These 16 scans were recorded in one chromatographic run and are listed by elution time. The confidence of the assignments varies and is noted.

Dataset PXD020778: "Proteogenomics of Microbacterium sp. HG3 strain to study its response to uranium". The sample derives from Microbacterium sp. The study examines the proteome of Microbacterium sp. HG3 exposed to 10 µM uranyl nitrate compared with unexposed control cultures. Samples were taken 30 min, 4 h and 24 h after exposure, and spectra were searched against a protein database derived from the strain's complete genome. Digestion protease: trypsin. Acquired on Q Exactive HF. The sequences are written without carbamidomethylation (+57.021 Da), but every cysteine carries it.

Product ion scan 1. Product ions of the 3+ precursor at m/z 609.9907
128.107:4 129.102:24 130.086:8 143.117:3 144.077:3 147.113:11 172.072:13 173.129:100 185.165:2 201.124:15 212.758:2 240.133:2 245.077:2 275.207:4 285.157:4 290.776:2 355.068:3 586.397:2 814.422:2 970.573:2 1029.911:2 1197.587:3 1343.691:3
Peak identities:
ion	m/z
y(1)-H2O	129.102
y(1)-NH3	130.086
internal NG-CO	144.077
y(1)	147.113
internal NG	172.072
a(2)	173.129
b(2)	201.124
internal DE	245.077
y(2)	275.207
internal LNG	285.157
y(5)	586.397
y(14)^2	814.422
y(8)	970.573
y(11)	1343.691
Ranking:
1. SLNGIDEENNRPTLKK (high, 90%)
Modified residues: none
Matched intensity: 89%
Bonds covered: 6 of 15
Order not shown by the fragments: S1-L2, N3-I5, D6-E8, N9-R11, P12-L14

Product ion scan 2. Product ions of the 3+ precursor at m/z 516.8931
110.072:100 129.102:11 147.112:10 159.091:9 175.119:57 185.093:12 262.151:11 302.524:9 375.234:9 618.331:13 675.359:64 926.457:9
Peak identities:
ion	m/z
imm(H)	110.072
imm(W)	159.091
y(1)	175.119
y(5)	618.331
y(6)	675.359
y(8)	926.457
Ranking:
1. M[Oxidation]ENMTNHGTGWVR (low, 50%)
2. MENM[Oxidation]TNHGTGWVR (low, 40%)

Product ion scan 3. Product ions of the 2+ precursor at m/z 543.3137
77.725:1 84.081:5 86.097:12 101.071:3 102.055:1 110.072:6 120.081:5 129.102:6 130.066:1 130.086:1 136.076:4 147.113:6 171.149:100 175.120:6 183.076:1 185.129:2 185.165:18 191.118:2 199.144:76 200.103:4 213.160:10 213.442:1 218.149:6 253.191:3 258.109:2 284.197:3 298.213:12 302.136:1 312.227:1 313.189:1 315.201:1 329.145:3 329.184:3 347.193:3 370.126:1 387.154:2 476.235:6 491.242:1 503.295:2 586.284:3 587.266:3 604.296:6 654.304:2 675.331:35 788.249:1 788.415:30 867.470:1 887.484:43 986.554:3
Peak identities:
ion	m/z
imm(K-NH3)	84.081
imm(L/I)	86.097
imm(Q)	101.071
imm(E)	102.055
y(1)-H2O	129.102
y(1)-NH3	130.086
y(1)	147.113
a(2)	171.149
internal LA	185.129
internal VL-CO	185.165
b(2)	199.144
internal AQ	200.103
internal VL	213.160
y(2)	218.149
internal QE	258.109
internal VLA	284.197
b(3)	298.213
internal VVL	312.227
internal LAQ	313.189
internal AQE	329.145
y(3)-H2O	329.184
y(3)	347.193
internal QEE	387.154
y(4)	476.235
y(5)-H2O	586.284
y(5)-NH3	587.266
y(5)	604.296
y(6)	675.331
y(7)	788.415
y(8)	887.484
y(9)	986.554
Ranking:
1. VVVLAQEEAK (very high, 99%)
Modified residues: none
Matched intensity: 91%
Bonds covered: 9 of 9
Order not shown by the fragments: none

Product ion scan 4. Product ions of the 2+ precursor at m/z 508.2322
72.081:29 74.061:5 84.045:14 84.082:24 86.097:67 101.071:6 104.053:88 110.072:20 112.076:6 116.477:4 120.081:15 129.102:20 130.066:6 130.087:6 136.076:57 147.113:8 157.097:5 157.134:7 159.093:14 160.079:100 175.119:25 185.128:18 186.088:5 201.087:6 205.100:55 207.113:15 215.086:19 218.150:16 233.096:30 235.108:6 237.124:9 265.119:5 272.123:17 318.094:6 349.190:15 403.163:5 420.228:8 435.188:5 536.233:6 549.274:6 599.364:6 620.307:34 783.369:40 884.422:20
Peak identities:
ion	m/z
imm(T)	74.061
imm(E-H2O)	84.045
imm(K-NH3)	84.082
imm(M)	104.053
y(1)-H2O	129.102
y(1)-NH3	130.087
imm(Y)	136.076
y(1)	147.113
internal AE	201.087
a(2)	205.100
internal YA-CO	207.113
b(2)-H2O	215.086
y(2)	218.150
b(2)	233.096
internal YA	235.108
internal TY-CO	237.124
internal TY	265.119
internal AEA	272.123
y(3)	349.190
internal AEAM	403.163
y(4)	420.228
internal YAEA	435.188
y(5)	549.274
y(6)	620.307
y(7)	783.369
y(8)	884.422
Ranking:
1. MTYAEAMAK (very high, 99%)
Modified residues: none
Matched intensity: 61%
Bonds covered: 8 of 8
Order not shown by the fragments: none

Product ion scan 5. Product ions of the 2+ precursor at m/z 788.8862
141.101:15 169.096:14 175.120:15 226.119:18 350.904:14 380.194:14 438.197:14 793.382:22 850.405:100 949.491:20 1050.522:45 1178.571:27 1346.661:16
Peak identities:
ion	m/z
internal PA-CO	141.101
internal PA	169.096
y(1)	175.120
internal PAG	226.119
b(5)-H2O	438.197
y(7)	793.382
y(8)	850.405
y(9)	949.491
y(10)	1050.522
y(12)	1178.571
y(14)	1346.661
Ranking:
1. ETPAGATVGPDSVGYR (high, 90%)
Modified residues: none
Matched intensity: 92%
Bonds covered: 7 of 15
Order not shown by the fragments: E1-T2, P3-A4, G5-A6, P10-Y15

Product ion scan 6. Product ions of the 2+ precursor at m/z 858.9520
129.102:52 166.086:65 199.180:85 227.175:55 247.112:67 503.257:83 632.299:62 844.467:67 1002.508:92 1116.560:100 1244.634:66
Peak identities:
ion	m/z
a(2)	199.180
b(2)	227.175
internal VM[Oxidation]	247.112
y(5)	503.257
y(6)	632.299
y(8)	844.467
y(10)	1002.508
y(11)	1116.560
y(12)	1244.634
Ranking:
1. LIVM[Oxidation]QNGTIVESGPSR (high, 90%)
Modified residues: oxidation on M4
Matched intensity: 85%
Bonds covered: 7 of 15
Order not shown by the fragments: V3-M4, G7-T8, I9-V10, S12-R16

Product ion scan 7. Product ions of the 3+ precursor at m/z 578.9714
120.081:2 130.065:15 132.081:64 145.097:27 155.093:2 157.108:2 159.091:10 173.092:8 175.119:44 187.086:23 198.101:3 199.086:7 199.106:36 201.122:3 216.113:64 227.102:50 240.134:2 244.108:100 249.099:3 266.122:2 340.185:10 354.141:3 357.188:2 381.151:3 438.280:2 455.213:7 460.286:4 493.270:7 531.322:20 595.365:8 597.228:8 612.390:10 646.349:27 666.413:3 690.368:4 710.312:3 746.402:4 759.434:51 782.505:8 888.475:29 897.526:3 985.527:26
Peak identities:
ion	m/z
y(1)-H2O	157.108
imm(W)	159.091
y(1)	175.119
internal LS	201.122
a(2)	216.113
internal APA	240.134
b(2)	244.108
internal HQ	266.122
internal SEH	354.141
b(3)	357.188
internal HQD	381.151
internal PALR	438.280
y(5)-NH3	595.365
y(5)	612.390
y(11)^2	646.349
y(6)-NH3	666.413
b(6)	710.312
y(13)^2	746.402
y(7)	782.505
y(8)	897.526
Ranking:
1. GWLSEHQDVAPALRR (very high, 99%)
Modified residues: none
Matched intensity: 43%
Bonds covered: 8 of 14
Order not shown by the fragments: G1-W2, E5-H6, V9-A10, P11-R14
Apparently also in the isolation window: TAPELDAATLR [z=2] - b(2) 173.092, y(4) 460.286, y(5) 531.322, y(7) 759.434, y(8) 888.475, y(9) 985.527

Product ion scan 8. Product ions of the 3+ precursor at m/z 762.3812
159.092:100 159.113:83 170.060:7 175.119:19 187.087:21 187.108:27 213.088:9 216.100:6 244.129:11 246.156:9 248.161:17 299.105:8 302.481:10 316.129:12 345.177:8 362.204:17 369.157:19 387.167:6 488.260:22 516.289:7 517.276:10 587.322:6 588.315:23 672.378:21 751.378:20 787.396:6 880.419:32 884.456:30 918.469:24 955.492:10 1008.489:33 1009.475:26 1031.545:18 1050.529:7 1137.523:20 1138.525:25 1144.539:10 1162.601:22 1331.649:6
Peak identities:
ion	m/z
a(2)	159.113
y(1)	175.119
b(2)	187.108
b(3)	244.129
y(4)	488.260
y(6)	672.378
y(7)	787.396
y(8)	884.456
y(9)	955.492
Ranking:
1. SVGFGDTRPVAAGDAPDALAQNR (high, 90%)
Modified residues: none
Matched intensity: 30%
Bonds covered: 8 of 22
Order not shown by the fragments: S1-V2, F4-D14, A18-L19, A20-N22

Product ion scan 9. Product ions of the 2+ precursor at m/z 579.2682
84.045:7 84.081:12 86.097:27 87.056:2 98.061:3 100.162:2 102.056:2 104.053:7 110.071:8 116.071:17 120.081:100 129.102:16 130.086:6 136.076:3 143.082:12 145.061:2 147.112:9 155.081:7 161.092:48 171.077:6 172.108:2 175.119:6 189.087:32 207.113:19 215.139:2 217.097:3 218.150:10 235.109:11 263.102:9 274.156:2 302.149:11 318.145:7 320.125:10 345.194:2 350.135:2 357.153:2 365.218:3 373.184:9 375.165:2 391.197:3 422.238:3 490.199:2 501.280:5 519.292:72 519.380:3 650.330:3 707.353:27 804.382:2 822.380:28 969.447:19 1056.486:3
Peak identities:
ion	m/z
imm(K-NH3)	84.081
imm(M)	104.053
imm(F)	120.081
y(1)-H2O	129.102
y(1)-NH3	130.086
y(1)	147.112
internal PG	155.081
a(2)	161.092
b(2)-H2O	171.077
b(2)	189.087
internal SF-CO	207.113
internal SF-H2O	217.097
y(2)	218.150
internal SF	235.109
internal FD	263.102
internal PGF	302.149
b(3)-H2O	318.145
internal FDG	320.125
internal SFD	350.135
y(3)	365.218
internal PGFA	373.184
y(4)	422.238
y(5)	519.292
y(6)	650.330
y(7)	707.353
y(8)	822.380
y(9)	969.447
y(10)	1056.486
Ranking:
1. TSFDGMPGFAK (very high, 99%)
Modified residues: none
Matched intensity: 81%
Bonds covered: 10 of 10
Order not shown by the fragments: none

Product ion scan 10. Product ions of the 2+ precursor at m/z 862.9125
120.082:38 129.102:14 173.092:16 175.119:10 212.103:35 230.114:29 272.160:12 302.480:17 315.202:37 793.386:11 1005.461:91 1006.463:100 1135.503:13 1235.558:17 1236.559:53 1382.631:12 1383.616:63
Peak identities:
ion	m/z
imm(F)	120.082
b(2)	173.092
y(1)	175.119
b(3)-H2O	212.103
b(3)	230.114
internal TGL	272.160
y(7)	793.386
y(9)	1005.461
y(9) M+1	1006.463
y(11)	1235.558
y(12)	1382.631
Ranking:
1. ATGLFTEPDASETMVR (high, 90%)
Modified residues: none
Matched intensity: 65%
Bonds covered: 7 of 15
Order not shown by the fragments: A1-T2, T6-E7, P8-D9, A10-V15

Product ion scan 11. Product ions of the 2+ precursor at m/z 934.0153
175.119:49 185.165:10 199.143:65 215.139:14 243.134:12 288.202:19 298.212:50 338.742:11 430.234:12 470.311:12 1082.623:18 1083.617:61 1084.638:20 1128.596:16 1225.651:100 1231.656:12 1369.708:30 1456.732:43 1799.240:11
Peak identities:
ion	m/z
y(1)	175.119
b(2)	199.143
y(2)	288.202
b(3)	298.212
y(11)	1128.596
y(12)	1225.651
y(14)	1369.708
y(15)	1456.732
Ranking:
1. VVVISGSPPGIVGSTNDLR (low, 45%)
2. VVVISGSPPGIVGSTNDIR (low, 45%)

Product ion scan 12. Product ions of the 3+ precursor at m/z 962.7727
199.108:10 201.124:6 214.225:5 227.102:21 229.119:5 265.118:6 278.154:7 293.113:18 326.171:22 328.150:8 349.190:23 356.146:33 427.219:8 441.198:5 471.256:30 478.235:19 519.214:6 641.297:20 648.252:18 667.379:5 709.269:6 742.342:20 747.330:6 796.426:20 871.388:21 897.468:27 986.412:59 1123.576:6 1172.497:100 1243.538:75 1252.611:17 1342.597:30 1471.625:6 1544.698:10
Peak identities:
ion	m/z
internal TP	199.108
internal LD-CO	201.124
internal PE	227.102
internal LD	229.119
internal TY	265.118
y(2)	278.154
internal EY	293.113
internal LDP	326.171
internal ETP	328.150
y(3)	349.190
internal PEE	356.146
internal PVET	427.219
internal DPVE	441.198
b(5)	471.256
y(4)	478.235
y(5)	641.297
internal PEEYE	648.252
b(7)	667.379
y(6)	742.342
b(8)	796.426
y(7)	871.388
b(9)	897.468
y(8)	986.412
b(11)	1123.576
y(9)	1172.497
y(10)	1243.538
b(12)	1252.611
y(11)	1342.597
y(12)	1471.625
b(14)	1544.698
Ranking:
1. GKGLDPVETPEEYEVAWDETYEAMK (very high, 99%)
Modified residues: none
Matched intensity: 97%
Bonds covered: 17 of 24
Order not shown by the fragments: G1-D5, P6-V7, P10-E11, M24-K25

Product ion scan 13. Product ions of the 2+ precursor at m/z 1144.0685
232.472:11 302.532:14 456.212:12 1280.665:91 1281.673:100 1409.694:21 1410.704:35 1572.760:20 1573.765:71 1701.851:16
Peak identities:
ion	m/z
b(5)-H2O	456.212
y(12)	1280.665
y(12) M+1	1281.673
y(13)	1409.694
y(13) M+1	1410.704
y(14)	1572.760
b(15)-H2O	1573.765
Ranking:
1. LSDASLQYEPETSVALGFGFR (low, 60%)
2. something unlisted (low, 40%)

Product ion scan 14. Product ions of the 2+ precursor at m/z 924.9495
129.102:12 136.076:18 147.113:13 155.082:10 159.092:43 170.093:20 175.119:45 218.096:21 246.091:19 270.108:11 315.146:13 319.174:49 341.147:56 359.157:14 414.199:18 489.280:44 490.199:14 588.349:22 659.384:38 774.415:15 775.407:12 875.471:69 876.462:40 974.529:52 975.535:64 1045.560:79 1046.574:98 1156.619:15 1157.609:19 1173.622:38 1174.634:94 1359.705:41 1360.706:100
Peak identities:
ion	m/z
imm(W)	159.092
y(1)	175.119
b(3)-H2O	270.108
internal WQ	315.146
y(3)	319.174
b(4)-H2O	341.147
b(4)	359.157
y(5)	489.280
b(5)	490.199
y(6)	588.349
y(7)	659.384
y(8)	774.415
y(9)	875.471
y(10)	974.529
y(10) M+1	975.535
y(11)	1045.560
y(12)	1173.622
y(13)	1359.705
Ranking:
1. EASAMWQAVTDAVGISGR (very high, 99%)
Modified residues: none
Matched intensity: 58%
Bonds covered: 12 of 17
Order not shown by the fragments: E1-A4, G14-I15, S16-G17

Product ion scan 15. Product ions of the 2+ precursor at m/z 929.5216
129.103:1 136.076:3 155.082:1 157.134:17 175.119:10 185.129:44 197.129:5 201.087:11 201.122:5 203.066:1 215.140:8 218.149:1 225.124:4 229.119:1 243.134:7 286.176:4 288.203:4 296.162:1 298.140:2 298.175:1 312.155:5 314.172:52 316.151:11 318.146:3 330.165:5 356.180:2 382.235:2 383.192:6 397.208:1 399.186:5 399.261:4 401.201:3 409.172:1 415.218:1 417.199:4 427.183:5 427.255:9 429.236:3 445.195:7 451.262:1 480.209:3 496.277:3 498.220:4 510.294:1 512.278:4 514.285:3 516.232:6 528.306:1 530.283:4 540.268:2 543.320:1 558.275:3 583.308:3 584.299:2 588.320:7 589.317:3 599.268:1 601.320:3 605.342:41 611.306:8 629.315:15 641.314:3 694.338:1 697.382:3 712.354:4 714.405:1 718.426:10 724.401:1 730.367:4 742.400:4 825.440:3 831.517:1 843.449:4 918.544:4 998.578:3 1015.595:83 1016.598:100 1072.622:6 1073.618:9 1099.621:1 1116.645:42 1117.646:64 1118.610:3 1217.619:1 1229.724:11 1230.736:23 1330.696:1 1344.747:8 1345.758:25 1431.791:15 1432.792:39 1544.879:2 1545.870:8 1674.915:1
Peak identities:
ion	m/z
imm(Y)	136.076
internal PG	155.082
a(2)	157.134
y(1)	175.119
b(2)	185.129
internal IT-H2O	197.129
internal AE	201.087
internal LS	201.122
internal SD	203.066
internal IT	215.140
internal EL-H2O	225.124
internal DI	229.119
internal EL	243.134
a(3)	286.176
y(2)	288.203
b(3)-H2O	296.162
internal LSD-H2O	298.140
internal PSL	298.175
internal ELS-H2O	312.155
b(3)	314.172
internal LSD	316.151
internal PGY	318.146
internal ELS	330.165
a(4)	399.261
internal AELS	401.201
internal SDIT	417.199
b(4)	427.255
internal LSDI	429.236
internal ELSD	445.195
b(5)-H2O	496.277
b(5)	514.285
y(5)-NH3	588.320
a(6)	601.320
y(5)	605.342
b(6)-H2O	611.306
b(6)	629.315
a(7)	714.405
y(6)	718.426
b(7)	742.400
b(8)-H2O	825.440
y(7)	831.517
b(8)	843.449
y(8)	918.544
y(9)-NH3	998.578
y(9)	1015.595
y(9) M+1	1016.598
y(10)-NH3	1099.621
y(10)	1116.645
y(11)	1229.724
y(12)	1344.747
y(13)	1431.791
y(14)	1544.879
Ranking:
1. LAELSDITPSLLPGYLR (very high, 99%)
Modified residues: none
Matched intensity: 70%
Bonds covered: 13 of 16
Order not shown by the fragments: L1-A2, P13-Y15

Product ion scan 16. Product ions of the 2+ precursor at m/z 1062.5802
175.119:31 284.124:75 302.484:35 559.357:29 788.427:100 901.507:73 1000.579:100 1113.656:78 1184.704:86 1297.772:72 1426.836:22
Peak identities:
ion	m/z
y(1)	175.119
b(3)-H2O	284.124
y(5)	559.357
y(8)	788.427
y(9)	901.507
y(10)	1000.579
y(11)	1113.656
y(12)	1184.704
y(13)	1297.772
y(14)	1426.836
Ranking:
1. SVDPADLELAIVLGGDGTILR (high, 90%)
Modified residues: none
Matched intensity: 95%
Bonds covered: 9 of 20
Order not shown by the fragments: S1-L7, G14-D16, G17-L20